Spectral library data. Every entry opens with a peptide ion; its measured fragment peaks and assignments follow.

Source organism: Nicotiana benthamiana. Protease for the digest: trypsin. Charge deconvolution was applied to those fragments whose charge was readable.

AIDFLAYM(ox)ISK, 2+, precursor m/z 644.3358
1627.821  2%
1103.544  34% "y9"
1075.569  2%
1039.546  28% "y9-CH4SO"
988.518  13% "y8"
968.554  4%
924.519  7% "y8-CH4SO"
854.510  1%
841.449  23% "y7"
840.447  1%
777.451  15% "y7-CH4SO"
765.404  5%
757.321  4%
741.426  23%
728.365  40% "y6"
693.325  2%
664.367  22% "y6-CH4SO"
657.328  21% "y5"
611.330  9%
610.286  2%
593.329  9% "y5-CH4SO"
578.330  1%
532.313  1%
518.261  4%
515.331  1%
515.287  2%
512.261  4%
495.227  4% "internal LAYM(ox)"
494.264  8% "y4"
465.246  2%
447.224  17% "b4"
439.230  1%
431.229  1%
430.266  4% "y4-CH4SO"
429.212  2% "b4-H2O"
424.190  2% "internal YM(ox)I"
419.228  10% "a4"
404.178  2%
402.202  2%
382.143  6% "internal AYM(ox)"
376.186  13% "internal IDF"
368.218  1%
365.194  3%
348.192  2% "internal LAY"
347.229  8% "y3"
332.194  2%
329.182  1%
323.207  2%
316.150  2%
311.171  2%
311.106  4% "internal YM(ox)"
300.155  41% "b3"
287.175  2%
263.103  10% "internal DF"
261.160  3% "internal FL"
253.191  1%
252.109  2%
235.108  13% "internal AY"
234.145  10% "y2"
233.165  3% "internal FL-CO"
229.118  5% "internal ID"
228.171  1%
228.134  4%
225.196  1%
216.134  2% "y2-H2O"
215.139  1%
212.103  1%
207.113  1% "internal AY-CO"
203.066  2%
201.123  4% "internal IS"
200.139  2%
199.180  1%
197.128  2%
187.144  1%
187.071  1%
185.128  36% "b2"
183.113  1% "internal IS-H2O"
175.119  5%
175.087  1%
175.071  2%
173.129  5% "internal IS-CO"
170.060  2%
169.134  2%
169.097  1%
159.092  4%
159.076  1%
157.134  100% "a2"
157.061  2%
147.113  9% "y1"
136.076  8% "immonium Y"
133.061  2%
130.086  4% "y1-NH3"
130.065  5%
129.102  10% "y1-H2O"
120.081  13% "immonium F"
110.072  2%
102.055  2%
101.071  3%
Posterior probability: 99%

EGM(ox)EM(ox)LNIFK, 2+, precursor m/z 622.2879
1161.561  13%
1143.549  10%
1097.563  16%
1079.551  6%
1057.506  4% "y8"
1021.484  5%
993.506  9% "y8-CH4SO"
932.385  9% "b8-H2O"
910.471  31% "y7"
892.461  10% "y7-H2O"
883.498  8%
868.387  12%
850.376  4%
846.472  19% "y7-CH4SO"
828.463  10%
820.293  2% "b7-NH3"
819.301  2% "b7-H2O"
804.387  4%
781.428  25% "y6"
770.416  6%
764.361  5%
755.303  10%
717.429  11% "y6-CH4SO"
705.259  5% "b6-H2O"
699.380  11%
634.393  49% "y5"
599.286  4%
592.174  43% "b5-H2O"
574.164  9%
528.176  12%
525.768  3%
521.308  42% "y4"
488.254  4% "internal M(ox)LNI"
488.235  3%
486.202  3%
482.170  4%
450.282  4%
445.139  35% "b4-H2O"
424.121  5% "internal M(ox)EM(ox)"
422.203  3%
407.265  24% "y3"
381.140  8%
375.169  4% "internal M(ox)LN"
341.218  5% "internal LNI"
334.106  5% "b3"
316.129  7%
316.096  67% "b3-H2O"
294.181  100% "y2"
277.085  11% "internal M(ox)E"
276.170  9% "y2-H2O"
270.108  5% "b3-CH4SO"
269.124  3%
261.130  3%
252.098  13%
243.134  3%
242.150  3%
240.134  2%
233.165  3%
229.118  2%
228.134  12% "internal LN"
224.103  8%
215.139  6%
214.748  7%
214.741  4%
213.087  4%
205.064  5% "internal GM(ox)"
201.123  4%
200.139  5% "internal LN-CO"
199.181  3%
195.077  2%
187.144  2%
187.108  5%
187.071  7% "b2"
186.087  3%
185.165  5%
185.092  3%
183.149  3%
175.119  9%
173.128  3%
169.133  4%
169.097  2%
169.061  8% "b2-H2O"
168.077  4%
167.082  3%
159.092  8%
159.076  2% "a2"
147.113  80% "y1"
141.066  4%
136.076  18%
133.043  3%
130.086  35% "y1-NH3"
130.065  5%
129.102  49% "y1-H2O"
129.066  4%
124.040  5%
120.081  44% "immonium F"
110.072  10%
102.055  9% "a1"
101.108  3% "immonium K"
101.071  4%
Posterior probability: 99%

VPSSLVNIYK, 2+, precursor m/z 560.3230
1020.573  78% "y9"
978.547  7%
933.506  5%
923.520  70% "y8"
905.509  3% "y8-H2O"
879.478  100%
861.468  4%
860.450  6%
836.488  34% "y7"
792.446  12%
752.394  3%
749.455  10% "y6"
731.408  4%
714.356  7%
711.404  7%
697.388  3% "b7"
679.362  35%
643.320  11%
636.371  20% "y5"
614.350  5%
610.320  4%
598.319  4% "internal PSSLVN"
592.330  9%
568.345  3%
543.252  18%
542.269  5%
537.303  12% "y4"
525.241  3%
497.236  5%
485.250  4%
484.277  3% "b5"
428.213  3%
423.260  7% "y3"
388.099  12%
386.167  5%
385.208  3% "internal PSSL"
358.171  5%
341.218  16%
341.146  3%
340.161  4%
328.187  10%
327.203  3% "internal LVN"
315.130  7%
310.176  32% "y2"
297.119  3%
284.160  3% "b3"
272.124  7% "internal PSS"
265.118  5%
261.160  6%
246.156  58%
241.155  20%
234.145  8%
233.165  16%
229.129  10%
228.134  3%
223.144  3%
223.053  5%
216.098  7%
215.139  6%
214.763  8%
213.160  74%
201.123  7%
201.087  4%
199.180  5%
197.128  18% "b2"
195.149  4%
187.144  3%
186.087  4%
185.165  8%
185.092  16%
181.061  4%
177.112  3%
175.119  31%
173.128  7%
173.081  8%
169.133  21% "a2"
167.154  4%
167.081  3%
159.092  9%
158.092  6%
157.133  3%
157.097  12%
147.113  23% "y1"
143.118  3%
136.076  50% "immonium Y"
133.086  7%
131.118  3%
130.086  10% "y1-NH3"
130.065  5%
129.102  25% "y1-H2O"
129.066  5%
126.055  3%
120.081  28%
116.071  4%
114.092  51%
112.087  3%
110.072  11%
105.066  8%
102.055  7%
101.071  7%
Posterior probability: 99%

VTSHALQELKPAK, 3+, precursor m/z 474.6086
1421.811  14% "prec"
1322.743  55% "y12"
1304.732  6% "y12-H2O"
1286.715  4%
1221.695  42% "y11"
1204.676  4% "b11"
1203.680  3% "y11-H2O"
1134.663  34% "y10"
1008.546  5%
997.604  39% "y9"
979.521  7% "b9"
926.567  20% "y8"
907.501  3%
880.453  9%
866.437  12% "b8"
858.525  17%
850.434  20%
813.483  11% "y7"
796.457  8% "y7-NH3"
786.435  8%
779.406  8%
767.368  11%
737.395  5% "b7"
735.407  10%
718.380  5%
685.424  21% "y6"
671.410  4%
666.320  5%
638.326  7%
635.293  4%
609.336  15% "b6"
607.349  20%
566.257  7%
556.383  27% "y5"
555.314  3%
543.351  4%
537.278  5%
510.266  8%
496.252  10% "b5"
494.264  30%
443.298  19% "y4"
442.230  3% "internal ALQE"
435.583  4%
425.287  4% "y4-H2O"
409.220  6% "internal SHAL"
408.572  3%
397.183  16% "internal TSHA"
393.213  3%
381.180  18%
371.192  7% "internal LQE"
346.140  4%
343.161  12%
326.146  8% "internal TSH"
315.203  100% "y3"
308.135  7% "internal TSH-H2O"
297.192  17% "y3-H2O"
296.135  18% "internal SHA"
291.174  5%
270.145  5% "b3-H2O"
244.093  8%
242.186  5% "internal LK"
242.150  5% "internal LQ"
234.145  8%
228.134  5%
225.098  35% "internal SH"
218.150  6% "y2"
215.103  14%
209.103  9% "internal HA"
208.072  4%
201.123  24% "b2"
200.139  3% "y2-H2O"
200.103  5%
197.128  3%
197.103  6% "internal SH-CO"
187.108  27%
183.113  12% "b2-H2O"
183.076  3%
175.119  6%
173.129  42% "a2"
169.097  14% "internal PA"
159.076  3%
157.134  6%
155.118  6%
147.113  35% "y1"
141.102  3% "internal PA-CO"
138.091  3%
136.076  18%
133.061  4%
131.082  3%
130.086  30% "y1-NH3"
129.102  72% "y1-H2O"
128.107  25%
128.071  5%
120.081  5%
115.051  3%
111.092  4%
110.072  22% "immonium H"
107.050  8%
102.055  14% "immonium E"
101.071  22% "immonium Q"
Posterior probability: 99%